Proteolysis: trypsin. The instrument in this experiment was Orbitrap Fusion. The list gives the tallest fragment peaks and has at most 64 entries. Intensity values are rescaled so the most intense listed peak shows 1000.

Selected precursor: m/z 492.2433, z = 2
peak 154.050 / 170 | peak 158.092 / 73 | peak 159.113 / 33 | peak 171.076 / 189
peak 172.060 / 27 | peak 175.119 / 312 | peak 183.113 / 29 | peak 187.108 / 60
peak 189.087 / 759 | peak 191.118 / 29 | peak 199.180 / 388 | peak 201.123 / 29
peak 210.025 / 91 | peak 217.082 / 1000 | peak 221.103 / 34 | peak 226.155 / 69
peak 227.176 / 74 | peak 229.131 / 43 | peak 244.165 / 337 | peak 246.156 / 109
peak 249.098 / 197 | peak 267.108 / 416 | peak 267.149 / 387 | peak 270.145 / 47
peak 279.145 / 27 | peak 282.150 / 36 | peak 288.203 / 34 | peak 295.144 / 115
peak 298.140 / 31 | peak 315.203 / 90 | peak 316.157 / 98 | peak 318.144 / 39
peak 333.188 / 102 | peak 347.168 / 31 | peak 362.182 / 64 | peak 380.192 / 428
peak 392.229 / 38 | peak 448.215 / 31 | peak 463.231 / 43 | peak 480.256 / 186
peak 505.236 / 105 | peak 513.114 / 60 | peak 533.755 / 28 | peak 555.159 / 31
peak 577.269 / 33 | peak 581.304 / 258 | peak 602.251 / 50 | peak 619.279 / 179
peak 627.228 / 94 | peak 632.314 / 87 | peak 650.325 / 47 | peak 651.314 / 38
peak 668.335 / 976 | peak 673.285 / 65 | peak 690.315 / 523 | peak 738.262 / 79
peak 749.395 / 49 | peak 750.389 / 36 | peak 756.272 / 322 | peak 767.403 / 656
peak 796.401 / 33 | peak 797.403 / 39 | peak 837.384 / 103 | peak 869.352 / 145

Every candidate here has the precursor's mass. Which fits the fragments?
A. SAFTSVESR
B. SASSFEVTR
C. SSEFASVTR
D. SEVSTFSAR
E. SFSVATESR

D fits best. b and y ions that find a matching peak: 1 for A, 1 for B, 1 for C, 8 for D and 1 for E.

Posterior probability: 99%
Explained peaks: 158.092 (y1-NH3); 159.113 (internal VS-CO); 175.119 (y1); 187.108 (internal VS); 189.087 (a2); 217.082 (b2); 229.131 (y2-NH3); 246.156 (y2); 282.150 (y5-H2O 2+); 298.140 (b3-H2O); 333.188 (y3); 463.231 (y4-NH3); 480.256 (y4); 581.304 (y5); 650.325 (y6-H2O); 651.314 (y6-NH3); 668.335 (y6); 749.395 (y7-H2O); 767.403 (y7)